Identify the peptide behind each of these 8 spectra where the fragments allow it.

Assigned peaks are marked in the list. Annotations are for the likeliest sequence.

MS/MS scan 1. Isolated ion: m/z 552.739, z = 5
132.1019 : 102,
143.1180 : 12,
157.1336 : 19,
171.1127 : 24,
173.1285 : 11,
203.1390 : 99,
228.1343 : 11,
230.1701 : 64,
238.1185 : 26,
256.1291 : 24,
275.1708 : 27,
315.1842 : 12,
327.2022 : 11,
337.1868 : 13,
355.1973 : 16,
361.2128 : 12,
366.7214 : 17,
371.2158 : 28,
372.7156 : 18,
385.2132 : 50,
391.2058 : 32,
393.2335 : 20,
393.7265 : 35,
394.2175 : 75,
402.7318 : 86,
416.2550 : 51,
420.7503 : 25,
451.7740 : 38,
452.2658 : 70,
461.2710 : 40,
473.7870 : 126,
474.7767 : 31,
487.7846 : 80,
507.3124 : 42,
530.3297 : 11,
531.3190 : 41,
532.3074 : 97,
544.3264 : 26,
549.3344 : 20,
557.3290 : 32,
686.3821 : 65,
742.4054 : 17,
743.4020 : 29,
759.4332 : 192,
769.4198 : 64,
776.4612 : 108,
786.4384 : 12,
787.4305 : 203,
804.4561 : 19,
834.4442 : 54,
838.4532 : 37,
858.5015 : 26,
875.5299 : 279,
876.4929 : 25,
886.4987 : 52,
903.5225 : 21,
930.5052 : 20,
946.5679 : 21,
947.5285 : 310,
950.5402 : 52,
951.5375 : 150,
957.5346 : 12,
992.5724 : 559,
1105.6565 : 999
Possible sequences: not identified

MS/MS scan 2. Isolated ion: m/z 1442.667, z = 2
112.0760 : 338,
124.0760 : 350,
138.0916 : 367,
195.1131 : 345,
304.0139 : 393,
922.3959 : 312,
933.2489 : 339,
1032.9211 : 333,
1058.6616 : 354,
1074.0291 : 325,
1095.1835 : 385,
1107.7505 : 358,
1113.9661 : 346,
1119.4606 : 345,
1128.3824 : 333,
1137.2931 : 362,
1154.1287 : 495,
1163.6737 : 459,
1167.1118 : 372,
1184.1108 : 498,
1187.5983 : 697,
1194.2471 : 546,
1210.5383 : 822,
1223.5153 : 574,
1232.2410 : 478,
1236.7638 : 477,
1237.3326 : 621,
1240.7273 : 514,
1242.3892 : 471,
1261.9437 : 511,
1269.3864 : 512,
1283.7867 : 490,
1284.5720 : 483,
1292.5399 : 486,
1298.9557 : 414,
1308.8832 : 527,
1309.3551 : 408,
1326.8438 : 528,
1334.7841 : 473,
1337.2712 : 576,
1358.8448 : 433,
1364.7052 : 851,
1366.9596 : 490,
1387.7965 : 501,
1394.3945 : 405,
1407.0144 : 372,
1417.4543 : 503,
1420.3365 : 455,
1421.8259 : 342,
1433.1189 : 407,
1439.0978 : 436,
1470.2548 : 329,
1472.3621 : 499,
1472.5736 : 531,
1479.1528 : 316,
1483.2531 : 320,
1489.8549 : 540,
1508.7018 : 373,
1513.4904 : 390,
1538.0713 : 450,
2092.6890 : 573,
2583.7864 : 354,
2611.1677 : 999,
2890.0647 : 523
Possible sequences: none found

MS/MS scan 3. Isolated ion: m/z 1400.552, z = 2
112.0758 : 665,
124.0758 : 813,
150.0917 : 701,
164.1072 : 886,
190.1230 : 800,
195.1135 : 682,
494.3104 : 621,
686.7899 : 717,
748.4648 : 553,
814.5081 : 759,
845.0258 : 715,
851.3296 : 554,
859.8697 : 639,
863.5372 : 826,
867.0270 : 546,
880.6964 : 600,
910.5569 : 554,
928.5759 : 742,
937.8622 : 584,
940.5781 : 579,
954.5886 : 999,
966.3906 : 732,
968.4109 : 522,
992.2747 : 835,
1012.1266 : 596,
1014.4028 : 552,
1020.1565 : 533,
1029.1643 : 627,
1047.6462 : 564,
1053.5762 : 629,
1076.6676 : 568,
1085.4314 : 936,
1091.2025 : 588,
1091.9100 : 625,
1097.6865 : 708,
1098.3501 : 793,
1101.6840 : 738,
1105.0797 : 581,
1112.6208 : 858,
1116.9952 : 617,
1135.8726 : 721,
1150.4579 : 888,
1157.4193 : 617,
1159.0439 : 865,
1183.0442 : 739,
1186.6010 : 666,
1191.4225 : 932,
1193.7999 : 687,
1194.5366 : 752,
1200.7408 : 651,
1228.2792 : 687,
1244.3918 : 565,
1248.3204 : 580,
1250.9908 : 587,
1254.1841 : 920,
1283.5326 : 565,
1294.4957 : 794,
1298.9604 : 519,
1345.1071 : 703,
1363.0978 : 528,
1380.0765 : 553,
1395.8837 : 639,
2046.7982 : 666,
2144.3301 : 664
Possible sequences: none found

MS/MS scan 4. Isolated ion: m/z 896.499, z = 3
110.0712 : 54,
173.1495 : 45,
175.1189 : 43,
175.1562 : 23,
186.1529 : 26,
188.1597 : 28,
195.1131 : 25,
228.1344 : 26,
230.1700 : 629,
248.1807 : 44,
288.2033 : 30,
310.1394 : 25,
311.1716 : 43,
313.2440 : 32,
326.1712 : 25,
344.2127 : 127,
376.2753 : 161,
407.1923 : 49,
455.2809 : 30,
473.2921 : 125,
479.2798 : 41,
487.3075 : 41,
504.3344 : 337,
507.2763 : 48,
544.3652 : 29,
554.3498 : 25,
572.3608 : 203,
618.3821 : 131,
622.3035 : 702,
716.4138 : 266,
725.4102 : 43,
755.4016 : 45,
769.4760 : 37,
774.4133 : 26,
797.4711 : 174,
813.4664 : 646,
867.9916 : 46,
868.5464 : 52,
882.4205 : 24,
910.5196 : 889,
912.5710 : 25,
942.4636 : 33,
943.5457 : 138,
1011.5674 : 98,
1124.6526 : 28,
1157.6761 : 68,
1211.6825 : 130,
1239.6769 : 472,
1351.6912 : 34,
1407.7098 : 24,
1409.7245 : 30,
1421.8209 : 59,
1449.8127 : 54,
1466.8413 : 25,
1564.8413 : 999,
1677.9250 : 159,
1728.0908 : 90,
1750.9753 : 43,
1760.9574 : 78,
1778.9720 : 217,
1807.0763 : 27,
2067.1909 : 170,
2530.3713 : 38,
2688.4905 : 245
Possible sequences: no confident match

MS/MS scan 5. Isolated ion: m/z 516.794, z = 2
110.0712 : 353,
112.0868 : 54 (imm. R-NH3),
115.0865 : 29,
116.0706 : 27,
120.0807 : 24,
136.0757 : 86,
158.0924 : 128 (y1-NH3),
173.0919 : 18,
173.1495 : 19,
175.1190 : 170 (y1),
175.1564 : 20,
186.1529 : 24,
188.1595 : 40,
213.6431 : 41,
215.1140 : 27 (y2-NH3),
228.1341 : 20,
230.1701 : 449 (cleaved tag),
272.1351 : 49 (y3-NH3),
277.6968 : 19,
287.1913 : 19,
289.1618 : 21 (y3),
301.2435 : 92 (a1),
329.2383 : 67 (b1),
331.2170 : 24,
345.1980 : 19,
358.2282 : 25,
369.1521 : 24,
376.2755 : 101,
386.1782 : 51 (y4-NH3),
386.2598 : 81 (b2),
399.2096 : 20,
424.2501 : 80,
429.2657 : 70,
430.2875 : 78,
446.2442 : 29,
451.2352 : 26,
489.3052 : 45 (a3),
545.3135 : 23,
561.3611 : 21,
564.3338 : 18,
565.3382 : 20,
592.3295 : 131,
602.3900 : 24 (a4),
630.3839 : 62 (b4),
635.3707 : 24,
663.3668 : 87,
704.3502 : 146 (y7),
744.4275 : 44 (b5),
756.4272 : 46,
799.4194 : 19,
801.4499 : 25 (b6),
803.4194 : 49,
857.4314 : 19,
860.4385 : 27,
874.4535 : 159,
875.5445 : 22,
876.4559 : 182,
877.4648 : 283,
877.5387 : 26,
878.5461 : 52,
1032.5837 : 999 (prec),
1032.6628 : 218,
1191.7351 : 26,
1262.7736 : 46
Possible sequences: {"(tmt)-VGMLNGGR": "80%"}

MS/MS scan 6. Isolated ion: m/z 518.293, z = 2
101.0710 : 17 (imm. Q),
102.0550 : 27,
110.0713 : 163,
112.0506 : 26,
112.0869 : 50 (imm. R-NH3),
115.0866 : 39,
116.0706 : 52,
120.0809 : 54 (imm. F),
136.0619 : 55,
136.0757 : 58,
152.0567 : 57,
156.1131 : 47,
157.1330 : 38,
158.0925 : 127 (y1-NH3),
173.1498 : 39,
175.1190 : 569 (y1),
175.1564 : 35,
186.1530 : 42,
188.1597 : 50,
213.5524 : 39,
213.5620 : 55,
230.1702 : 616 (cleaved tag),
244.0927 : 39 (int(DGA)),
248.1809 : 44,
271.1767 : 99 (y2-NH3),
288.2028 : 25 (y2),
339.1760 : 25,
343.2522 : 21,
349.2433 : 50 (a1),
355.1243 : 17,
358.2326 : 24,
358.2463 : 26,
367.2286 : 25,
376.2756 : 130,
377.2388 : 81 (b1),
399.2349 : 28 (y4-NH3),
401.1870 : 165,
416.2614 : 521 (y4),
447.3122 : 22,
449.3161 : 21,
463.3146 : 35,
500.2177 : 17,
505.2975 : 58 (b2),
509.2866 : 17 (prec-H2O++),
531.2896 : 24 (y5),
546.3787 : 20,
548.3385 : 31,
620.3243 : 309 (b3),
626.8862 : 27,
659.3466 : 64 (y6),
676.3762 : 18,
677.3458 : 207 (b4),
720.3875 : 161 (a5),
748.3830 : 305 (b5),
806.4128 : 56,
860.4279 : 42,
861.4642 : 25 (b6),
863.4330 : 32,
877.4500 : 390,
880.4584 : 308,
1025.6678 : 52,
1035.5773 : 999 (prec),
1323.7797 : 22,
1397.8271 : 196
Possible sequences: {"(tmt)-FQDGAIR": "85%"}

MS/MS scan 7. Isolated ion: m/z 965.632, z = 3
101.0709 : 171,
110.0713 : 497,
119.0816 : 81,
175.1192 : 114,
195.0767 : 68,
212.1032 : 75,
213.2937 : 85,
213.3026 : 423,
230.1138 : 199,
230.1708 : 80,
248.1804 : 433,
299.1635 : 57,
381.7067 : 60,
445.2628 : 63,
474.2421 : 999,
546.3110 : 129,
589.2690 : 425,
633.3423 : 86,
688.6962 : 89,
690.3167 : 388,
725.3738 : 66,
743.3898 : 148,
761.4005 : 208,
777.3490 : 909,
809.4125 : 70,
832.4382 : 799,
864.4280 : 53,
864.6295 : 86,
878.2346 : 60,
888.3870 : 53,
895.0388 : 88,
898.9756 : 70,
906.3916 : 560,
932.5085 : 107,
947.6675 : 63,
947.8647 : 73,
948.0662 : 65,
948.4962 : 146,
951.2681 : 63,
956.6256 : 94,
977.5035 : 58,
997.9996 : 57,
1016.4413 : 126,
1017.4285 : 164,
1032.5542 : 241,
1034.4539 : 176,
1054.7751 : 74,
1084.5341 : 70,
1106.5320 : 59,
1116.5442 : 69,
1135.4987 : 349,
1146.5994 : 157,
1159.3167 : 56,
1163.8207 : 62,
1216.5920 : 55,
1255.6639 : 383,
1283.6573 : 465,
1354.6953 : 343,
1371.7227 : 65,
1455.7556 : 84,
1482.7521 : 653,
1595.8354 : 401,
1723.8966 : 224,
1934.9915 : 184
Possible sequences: none found

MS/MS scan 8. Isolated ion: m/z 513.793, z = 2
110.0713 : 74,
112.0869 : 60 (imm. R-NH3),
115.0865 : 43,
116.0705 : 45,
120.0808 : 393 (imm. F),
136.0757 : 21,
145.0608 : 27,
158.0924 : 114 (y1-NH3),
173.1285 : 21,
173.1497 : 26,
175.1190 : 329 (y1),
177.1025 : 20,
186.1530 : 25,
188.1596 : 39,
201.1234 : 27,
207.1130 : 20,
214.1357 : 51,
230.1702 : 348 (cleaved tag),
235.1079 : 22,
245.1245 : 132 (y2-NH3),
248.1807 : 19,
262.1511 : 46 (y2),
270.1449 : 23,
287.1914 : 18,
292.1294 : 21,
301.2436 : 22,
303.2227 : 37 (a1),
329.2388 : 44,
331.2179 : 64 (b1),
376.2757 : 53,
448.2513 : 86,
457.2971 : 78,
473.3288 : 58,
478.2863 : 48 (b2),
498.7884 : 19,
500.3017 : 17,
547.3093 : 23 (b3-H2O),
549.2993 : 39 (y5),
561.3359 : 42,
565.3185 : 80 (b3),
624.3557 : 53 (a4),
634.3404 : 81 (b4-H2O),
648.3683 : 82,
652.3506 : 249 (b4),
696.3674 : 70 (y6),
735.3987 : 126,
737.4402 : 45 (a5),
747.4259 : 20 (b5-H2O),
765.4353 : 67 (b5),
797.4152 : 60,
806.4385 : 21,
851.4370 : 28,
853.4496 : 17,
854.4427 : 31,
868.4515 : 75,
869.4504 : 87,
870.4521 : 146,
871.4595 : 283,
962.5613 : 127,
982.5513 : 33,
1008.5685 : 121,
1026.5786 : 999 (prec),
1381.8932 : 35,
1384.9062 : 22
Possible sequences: {"(tmt)-TFSSISR": "85%"}

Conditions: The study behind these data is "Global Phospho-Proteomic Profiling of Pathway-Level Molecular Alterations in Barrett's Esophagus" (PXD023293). Sample source (organism): Homo sapiens. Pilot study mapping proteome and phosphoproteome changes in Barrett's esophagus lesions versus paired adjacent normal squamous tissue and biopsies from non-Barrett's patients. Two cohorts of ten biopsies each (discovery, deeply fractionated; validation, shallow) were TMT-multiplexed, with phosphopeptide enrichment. Enzymatic digestion was performed using trypsin. The peptides were measured on Q Exactive HF-X. Fragments with a clear isotope pattern were recalculated as singly charged ions.